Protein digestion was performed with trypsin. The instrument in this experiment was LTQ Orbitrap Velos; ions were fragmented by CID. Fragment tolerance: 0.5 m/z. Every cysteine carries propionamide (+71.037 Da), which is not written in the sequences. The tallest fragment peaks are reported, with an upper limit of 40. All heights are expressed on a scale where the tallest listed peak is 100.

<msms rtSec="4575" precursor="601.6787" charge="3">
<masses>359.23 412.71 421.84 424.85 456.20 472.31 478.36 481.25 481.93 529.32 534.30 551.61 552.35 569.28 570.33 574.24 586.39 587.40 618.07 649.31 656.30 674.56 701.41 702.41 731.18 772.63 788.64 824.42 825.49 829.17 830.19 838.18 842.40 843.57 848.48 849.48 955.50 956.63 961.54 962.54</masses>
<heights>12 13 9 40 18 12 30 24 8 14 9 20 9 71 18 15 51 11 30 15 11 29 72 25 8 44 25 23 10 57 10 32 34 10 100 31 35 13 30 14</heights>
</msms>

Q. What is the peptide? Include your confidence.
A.
  GAVDLISSVLFDGGLVIK: 0.99

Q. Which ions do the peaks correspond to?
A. {"848.48": "y(8)", "701.41": "y(7)", "569.28": "b(6)", "829.17": "b(17) 2+", "586.39": "y(6)", "772.63": "b(16) 2+", "424.85": "y(8) 2+", "955.50": "b(10)", "842.40": "b(9)", "838.18": "y(16) 2+", "849.48": "y(8) isotope", "478.36": "b(10) 2+", "961.54": "y(9)", "618.07": "y(12) 2+", "674.56": "y(13) 2+", "788.64": "y(15) 2+", "702.41": "y(7) isotope", "481.25": "y(9) 2+", "824.42": "b(9)-H2O", "456.20": "b(5)", "570.33": "b(6) isotope", "574.24": "y(11) 2+", "962.54": "y(9) isotope", "529.32": "y(5)", "956.63": "b(10) isotope", "412.71": "b(9)-H2O 2+", "359.23": "y(3)", "472.31": "y(4)", "587.40": "y(6) isotope", "656.30": "b(7)", "825.49": "b(9)-H2O isotope", "843.57": "b(9) isotope", "421.84": "b(9) 2+", "731.18": "y(14) 2+"}

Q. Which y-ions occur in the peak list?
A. y3, y4, y5, y6, y7, y8, y9, y11, y12, y13, y14, y15 and y16.

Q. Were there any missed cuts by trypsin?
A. Count: 0.

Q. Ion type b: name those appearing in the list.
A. b5, b6, b7, b9, b10, b16 and b17.

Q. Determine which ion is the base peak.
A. m/z: 848.48 | Ion: y(8) | Description: the last 8 residues (FDGGLVIK), charge 1+